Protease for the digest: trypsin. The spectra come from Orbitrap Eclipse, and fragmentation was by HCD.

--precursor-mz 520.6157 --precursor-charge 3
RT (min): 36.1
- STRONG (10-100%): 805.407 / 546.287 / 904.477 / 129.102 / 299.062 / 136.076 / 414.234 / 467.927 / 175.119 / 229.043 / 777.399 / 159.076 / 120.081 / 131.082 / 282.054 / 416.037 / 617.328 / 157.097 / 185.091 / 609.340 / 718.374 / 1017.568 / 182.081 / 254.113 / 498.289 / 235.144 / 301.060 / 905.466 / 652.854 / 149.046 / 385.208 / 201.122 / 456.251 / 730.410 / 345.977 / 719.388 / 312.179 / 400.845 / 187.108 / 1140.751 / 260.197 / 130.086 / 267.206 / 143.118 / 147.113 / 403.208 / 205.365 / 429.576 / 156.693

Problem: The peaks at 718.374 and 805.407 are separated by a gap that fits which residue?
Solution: Gap 87.033: serine (S), residue mass 87.032.

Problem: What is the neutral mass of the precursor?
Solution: 1558.825 Da [(m/z − 1.00728) × 3].

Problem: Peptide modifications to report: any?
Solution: No, nothing to report.

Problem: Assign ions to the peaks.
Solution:
175.119 y1
312.179 y2
546.287 y4
617.328 y5
718.374 y6
805.407 y7
403.208 y7 2+
904.477 y8
1017.568 y9
609.340 y11 2+
652.854 y12 2+
467.927 y13 3+
159.076 b2
131.082 a2
385.208 internal PSSL
498.289 internal PSSLL

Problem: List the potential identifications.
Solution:
  GTPSSLLVSTAPHHR | very strong